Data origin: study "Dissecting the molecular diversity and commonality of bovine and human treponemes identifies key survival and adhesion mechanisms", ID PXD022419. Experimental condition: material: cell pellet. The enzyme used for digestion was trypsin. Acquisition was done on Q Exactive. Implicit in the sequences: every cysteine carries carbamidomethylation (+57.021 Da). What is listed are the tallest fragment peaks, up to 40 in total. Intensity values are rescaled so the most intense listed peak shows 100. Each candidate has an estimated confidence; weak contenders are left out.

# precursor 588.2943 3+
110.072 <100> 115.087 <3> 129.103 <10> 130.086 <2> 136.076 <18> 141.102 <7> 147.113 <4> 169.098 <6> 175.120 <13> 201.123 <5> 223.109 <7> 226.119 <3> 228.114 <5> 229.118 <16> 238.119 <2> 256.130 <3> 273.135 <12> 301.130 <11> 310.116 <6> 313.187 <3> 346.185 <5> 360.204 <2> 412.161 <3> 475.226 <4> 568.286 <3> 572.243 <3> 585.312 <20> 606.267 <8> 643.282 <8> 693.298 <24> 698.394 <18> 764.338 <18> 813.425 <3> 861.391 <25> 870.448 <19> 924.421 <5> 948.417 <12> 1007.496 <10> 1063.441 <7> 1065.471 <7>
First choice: HYEAAALHGDIPQGQR, probability 0.99
Chemical formula: C76H115N25O24
Theoretical neutral mass: 1761.8547 Da
Mass error: +3.6 ppm
Matched intensity: 59%
From protein: RNA helicase (HMPREF9195_00516, A0AA87NNH3)
Neutral mass: 1761.861 Da
Residues whose order the peaks leave open: H1-Y2, E3-A5, P12-Q13, G14-Q15
Peak identities: 110.07 imm H, 585.31 y5, 870.45 y8, 136.08 imm Y, 698.39 y6, 175.12 y1, 273.14 a2, 301.13 b2, 1007.50 y9, 643.28 b6, 1065.47 b10, 310.12 int(HGD), 572.24 b5, 813.43 y7, 412.16 b3-H2O, 226.12 int(PQ), 568.29 y5-NH3, 360.20 y3
Likely interfering peptide: IDSPASMENGR (2+, m/z 588.77): 229.12 b2, 346.19 y3, 475.23 y4, 606.27 y5, 693.30 y6, 764.34 y7, 861.39 y8, 948.42 y9